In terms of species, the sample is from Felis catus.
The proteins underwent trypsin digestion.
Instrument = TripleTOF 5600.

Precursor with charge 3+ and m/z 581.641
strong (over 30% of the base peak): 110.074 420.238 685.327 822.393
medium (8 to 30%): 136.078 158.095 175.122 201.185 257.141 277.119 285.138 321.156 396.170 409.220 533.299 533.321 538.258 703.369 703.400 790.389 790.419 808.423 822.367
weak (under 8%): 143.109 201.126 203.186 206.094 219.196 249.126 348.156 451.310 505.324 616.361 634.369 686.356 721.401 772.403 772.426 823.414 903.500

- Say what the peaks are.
  175.122 = y1 +R, 409.220 = y3 +AY, 538.258 = y4 +E, 685.327 = y5 +F, 822.393 = y6 +H, 420.238 = b1 +(+304.21)-D, 533.321 = b2 +I, 634.369 = b3 +T, 721.401 = b4 +S, 808.423 = b5 +S, 703.369 = b10++, 158.095 = y1-NH3, 321.156 = y2-NH3, 616.361 = b3-H2O, 703.400 = b4-H2O, 790.419 = b5-H2O, 903.500 = b6-H2O, 505.324 = a2, 277.119 = internal FE, 348.156 = internal FEA, 110.074 = imm(H), 136.078 = imm(Y)

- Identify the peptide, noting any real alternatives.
  (+304.21)-DITSSIHFEAYR 0.90

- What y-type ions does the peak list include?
  y1, y3, y4, y5 and y6.